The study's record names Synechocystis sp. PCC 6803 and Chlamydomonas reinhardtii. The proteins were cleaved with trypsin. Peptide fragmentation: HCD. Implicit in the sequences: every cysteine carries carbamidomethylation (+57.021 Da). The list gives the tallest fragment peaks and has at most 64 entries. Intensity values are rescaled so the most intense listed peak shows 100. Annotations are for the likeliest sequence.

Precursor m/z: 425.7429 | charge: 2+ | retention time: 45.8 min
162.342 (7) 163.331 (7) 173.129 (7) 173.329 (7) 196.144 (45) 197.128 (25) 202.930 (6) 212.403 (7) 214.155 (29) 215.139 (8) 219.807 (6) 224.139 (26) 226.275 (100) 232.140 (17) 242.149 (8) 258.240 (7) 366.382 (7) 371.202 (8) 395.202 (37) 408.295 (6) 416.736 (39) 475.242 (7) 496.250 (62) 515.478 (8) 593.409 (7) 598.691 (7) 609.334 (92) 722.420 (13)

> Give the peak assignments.
197.128 internal LT-H2O
214.155 a2
215.139 internal LT
224.139 b2-H2O
232.140 y2
242.149 b2
395.202 y3
416.736 parent-H2O^2+
496.250 y4
609.334 y5
722.420 y6

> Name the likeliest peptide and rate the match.
QILTYGR [0.99]

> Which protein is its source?
PDZ domain-containing protein (CHLRE_12g498500v5, A0A2K3D3G2, Chlamydomonas reinhardtii), residues 334 to 340.

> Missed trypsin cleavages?
No.